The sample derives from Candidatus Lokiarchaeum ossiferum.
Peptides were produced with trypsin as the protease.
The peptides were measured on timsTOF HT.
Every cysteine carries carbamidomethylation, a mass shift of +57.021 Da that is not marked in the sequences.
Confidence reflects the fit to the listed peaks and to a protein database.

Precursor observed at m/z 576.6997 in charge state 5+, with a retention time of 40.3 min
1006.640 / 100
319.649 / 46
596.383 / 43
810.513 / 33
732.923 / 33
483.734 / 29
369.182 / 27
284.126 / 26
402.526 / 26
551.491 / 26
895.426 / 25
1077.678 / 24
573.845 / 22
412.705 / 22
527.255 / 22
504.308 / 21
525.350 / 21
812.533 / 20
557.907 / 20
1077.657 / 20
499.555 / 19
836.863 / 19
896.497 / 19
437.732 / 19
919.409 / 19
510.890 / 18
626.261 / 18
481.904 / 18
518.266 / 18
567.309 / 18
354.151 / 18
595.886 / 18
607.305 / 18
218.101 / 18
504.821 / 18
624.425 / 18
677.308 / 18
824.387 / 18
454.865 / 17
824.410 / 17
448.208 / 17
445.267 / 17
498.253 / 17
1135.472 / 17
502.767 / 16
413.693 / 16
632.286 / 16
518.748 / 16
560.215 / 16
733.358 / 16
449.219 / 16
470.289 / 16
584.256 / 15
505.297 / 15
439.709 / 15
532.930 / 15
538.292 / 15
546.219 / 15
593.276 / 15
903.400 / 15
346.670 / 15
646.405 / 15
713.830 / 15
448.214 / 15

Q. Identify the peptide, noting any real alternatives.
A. KGEHDAVSAASCTTNCLAPVVSVLHKK - 0.99

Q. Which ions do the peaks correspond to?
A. 218.101: b4-NH3++, 284.126: b5++, 319.649: b6++, 369.182: b7++, 412.705: b8++, 439.709: b9-NH3++, 448.214: b9++, 483.734: b10++, 525.350: y4, 527.255: b11++, 595.886: y11++, 624.425: y5, 732.923: y13++, 810.513: y7, 824.387: b8, 895.426: b9, 1006.640: y9, 1077.678: y10

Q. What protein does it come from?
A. glyceraldehyde-3-phosphate dehydrogenase (NAD(P)(+)) (phosphorylating) (NEF87_004364, A0ABY6HZS9), residues 143 to 169.

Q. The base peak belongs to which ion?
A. The ion observed at m/z 1006.640 is y9. It represents the last 9 residues (PVVSVLHKK), charge 1+.

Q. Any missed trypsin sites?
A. Yes, 2: after K1 and K26.

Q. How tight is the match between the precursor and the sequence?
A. Theoretical m/z = 576.6959, thus error = +6.6 ppm.